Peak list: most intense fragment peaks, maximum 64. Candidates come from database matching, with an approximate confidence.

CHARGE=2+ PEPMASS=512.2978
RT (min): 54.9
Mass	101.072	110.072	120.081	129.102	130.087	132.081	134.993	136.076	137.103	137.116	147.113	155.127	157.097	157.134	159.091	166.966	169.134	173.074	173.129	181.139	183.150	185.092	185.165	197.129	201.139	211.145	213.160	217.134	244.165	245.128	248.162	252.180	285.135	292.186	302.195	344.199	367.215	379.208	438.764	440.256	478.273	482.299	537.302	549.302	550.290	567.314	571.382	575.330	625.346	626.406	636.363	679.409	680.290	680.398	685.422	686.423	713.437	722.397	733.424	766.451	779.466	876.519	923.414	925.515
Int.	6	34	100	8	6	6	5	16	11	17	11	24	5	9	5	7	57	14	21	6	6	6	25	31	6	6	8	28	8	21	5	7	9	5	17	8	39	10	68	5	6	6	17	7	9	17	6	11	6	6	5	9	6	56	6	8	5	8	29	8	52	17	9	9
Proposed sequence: FPVIQHFK[Label:13C(6)15N(2)] [high]
Modified residues: a heavy SILAC label on K8; Formula: C45[13C]6H74N10[15N]2O10; Theoretical neutral mass: 1022.5793 Da; Intensity explained: 64%; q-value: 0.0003; From protein: Serine/threonine-protein phosphatase 2A activator (PTPA, Q15257); Residues: 338-345; Taxon: Homo sapiens; Neutral mass: 1022.581 Da; Residues the ladder does not order: Q5-H6
Assignments: imm(Q) = 101.072, imm(H) = 110.072, imm(F) = 120.081, y1-18 = 137.116, y1 = 155.127, int. PV-28 = 169.134, int. VI-28 = 185.165, int. PV = 197.129, int. VI = 213.160, a2 = 217.134, b2 = 245.128, int. HF = 285.135, y2 = 302.195, b3 = 344.199, int. IQH = 379.208, y7^2 = 438.764, y4-18 = 549.302, y4-17 = 550.290, y4 = 567.314, int. PVIQH = 575.330, y5 = 680.398, b6 = 722.397, y6 = 779.466, y7 = 876.519

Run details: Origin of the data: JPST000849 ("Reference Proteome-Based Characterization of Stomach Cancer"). Derived from Homo sapiens. enzyme=trypsin. Acquisition: HCD on Q Exactive.